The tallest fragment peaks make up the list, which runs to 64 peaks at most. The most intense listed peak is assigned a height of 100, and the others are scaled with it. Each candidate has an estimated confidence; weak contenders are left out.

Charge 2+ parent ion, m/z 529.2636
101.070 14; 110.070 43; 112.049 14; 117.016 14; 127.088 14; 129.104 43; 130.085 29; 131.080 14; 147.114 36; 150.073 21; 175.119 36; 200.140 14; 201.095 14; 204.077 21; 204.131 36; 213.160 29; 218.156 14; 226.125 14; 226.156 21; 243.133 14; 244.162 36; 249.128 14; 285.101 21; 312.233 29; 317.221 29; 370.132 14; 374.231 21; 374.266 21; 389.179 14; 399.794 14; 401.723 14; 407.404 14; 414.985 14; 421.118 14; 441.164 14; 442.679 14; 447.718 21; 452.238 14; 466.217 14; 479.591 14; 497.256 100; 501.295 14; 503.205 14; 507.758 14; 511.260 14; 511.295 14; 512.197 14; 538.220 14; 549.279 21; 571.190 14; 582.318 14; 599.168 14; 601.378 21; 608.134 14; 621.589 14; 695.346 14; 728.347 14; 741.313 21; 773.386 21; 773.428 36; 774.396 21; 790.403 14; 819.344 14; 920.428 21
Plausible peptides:
1. HM(+15.99)GDNIGLGK, 99%
Elemental formula: C43H72N14O15S
Precursor mass error: +9.8 ppm
Neutral mass: 1056.513 Da
Residues the ladder does not order: H1-M2, G3-D4, I6-G7
What each peak is: 110.07 is imm. H, 129.10 is y1-H2O, 147.11 is y1, 204.13 is y2, 244.16 is y5^2, 773.43 is y8, 130.09 is y1-NH3, 317.22 is y3, 285.10 is b2, 601.38 is y6, 741.31 is b7, 571.19 is b5

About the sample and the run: Source organism: Cannabis sativa. Conditions of this sample: material: hypocotyl; treatment: cadmium + silicon. The digesting enzyme was trypsin. Instrument and fragmentation method: TripleTOF 6600, CID.